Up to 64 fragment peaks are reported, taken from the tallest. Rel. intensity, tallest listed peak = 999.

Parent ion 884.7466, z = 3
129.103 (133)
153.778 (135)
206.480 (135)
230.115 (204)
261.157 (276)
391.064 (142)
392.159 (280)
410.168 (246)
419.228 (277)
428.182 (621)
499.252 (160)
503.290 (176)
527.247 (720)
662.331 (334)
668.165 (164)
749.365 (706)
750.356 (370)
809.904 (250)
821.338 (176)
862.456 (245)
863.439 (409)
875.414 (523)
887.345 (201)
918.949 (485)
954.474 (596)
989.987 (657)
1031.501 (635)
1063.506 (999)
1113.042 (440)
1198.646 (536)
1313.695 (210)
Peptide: [Gln->pyro-Glu]-QSTQVM[Oxidation]AASMSAFDPLKNQDEINK
Estimated probability: 90%
Monoisotopic mass: 2651.2207 Da
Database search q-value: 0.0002
Taxon: Homo sapiens
Fragment ions: y1-H2O at 129.103; int. TQ at 230.115; y2 at 261.157; b4-H2O at 410.168; b4 at 428.182; a5 at 499.252; y4 at 503.290; b5 at 527.247; y14^2 at 809.904; y15^2 at 875.414; y16^2 at 918.949; y17^2 at 954.474; y18^2 at 989.987; y19-CH4SO^2 at 1031.501; y19^2 at 1063.506; y20^2 at 1113.042; y10 at 1198.646; y11 at 1313.695

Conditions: Organism: Homo sapiens. The proteins underwent trypsin digestion. The instrument was LTQ Orbitrap, and the fragmentation method was HCD.